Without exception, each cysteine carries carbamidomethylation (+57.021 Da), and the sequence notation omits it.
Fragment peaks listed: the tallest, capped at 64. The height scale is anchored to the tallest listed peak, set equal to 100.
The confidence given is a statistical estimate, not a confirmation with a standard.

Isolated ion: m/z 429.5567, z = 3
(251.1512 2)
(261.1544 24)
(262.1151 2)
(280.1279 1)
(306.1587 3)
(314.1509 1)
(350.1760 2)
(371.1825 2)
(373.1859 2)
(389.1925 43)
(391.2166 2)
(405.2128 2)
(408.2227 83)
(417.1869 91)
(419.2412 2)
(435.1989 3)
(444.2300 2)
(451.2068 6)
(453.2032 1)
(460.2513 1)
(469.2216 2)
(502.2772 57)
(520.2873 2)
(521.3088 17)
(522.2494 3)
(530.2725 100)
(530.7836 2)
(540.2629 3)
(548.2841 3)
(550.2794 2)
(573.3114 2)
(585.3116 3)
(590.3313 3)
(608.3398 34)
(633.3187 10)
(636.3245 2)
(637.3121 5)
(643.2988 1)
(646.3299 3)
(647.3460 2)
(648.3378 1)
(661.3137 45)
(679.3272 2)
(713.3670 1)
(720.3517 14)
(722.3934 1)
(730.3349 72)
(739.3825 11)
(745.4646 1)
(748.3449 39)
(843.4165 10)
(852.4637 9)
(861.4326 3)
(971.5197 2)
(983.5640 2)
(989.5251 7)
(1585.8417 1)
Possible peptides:
1. EPAHLMSLFGGK (99%)
PTMs: none
Molecular formula: C58H91N15O16S
Calculated mass: 1285.6489 Da
Error: -0.5 ppm
Share of listed intensity explained: 67%
Bonds covered: 8 of 11
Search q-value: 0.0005
Ion assignments:
(251.1512 2) (int. HL)
(261.1544 24) (y3)
(262.1151 2) (?)
(280.1279 1) (b3-18)
(306.1587 3) (int. PAH)
(314.1509 1) (?)
(350.1760 2) (?)
(371.1825 2) (?)
(373.1859 2) (?)
(389.1925 43) (?)
(391.2166 2) (?)
(405.2128 2) (int. SLFG)
(408.2227 83) (y4)
(417.1869 91) (b4-18)
(419.2412 2) (int. PAHL)
(435.1989 3) (b4)
(444.2300 2) (?)
(451.2068 6) (?)
(453.2032 1) (?)
(460.2513 1) (?)
(469.2216 2) (int. HLMS)
(502.2772 57) (?)
(520.2873 2) (a5)
(521.3088 17) (y5)
(522.2494 3) (?)
(530.2725 100) (b5-18)
(530.7836 2) (y10^2)
(540.2629 3) (?)
(548.2841 3) (b5)
(550.2794 2) (int. PAHLM)
(573.3114 2) (?)
(585.3116 3) (?)
(590.3313 3) (y6-18)
(608.3398 34) (y6)
(633.3187 10) (?)
(636.3245 2) (?)
(637.3121 5) (int. PAHLMS)
(643.2988 1) (?)
(646.3299 3) (?)
(647.3460 2) (?)
(648.3378 1) (?)
(661.3137 45) (b6-18)
(679.3272 2) (b6)
(713.3670 1) (?)
(720.3517 14) (?)
(722.3934 1) (?)
(730.3349 72) (?)
(739.3825 11) (y7)
(745.4646 1) (?)
(748.3449 39) (b7-18)
(843.4165 10) (?)
(852.4637 9) (y8)
(861.4326 3) (b8-18)
(971.5197 2) (y9-18)
(983.5640 2) (?)
(989.5251 7) (y9)
(1585.8417 1) (?)

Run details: The sample was prepared from Homo sapiens. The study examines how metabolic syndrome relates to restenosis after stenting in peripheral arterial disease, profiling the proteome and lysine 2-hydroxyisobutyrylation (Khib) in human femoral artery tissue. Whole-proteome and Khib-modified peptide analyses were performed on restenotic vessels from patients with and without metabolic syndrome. The digestion used trypsin. Which instrument? timsTOF Pro. These are deconvoluted peaks, so an ion of higher charge, the precursor included, can appear at its 1+ m/z.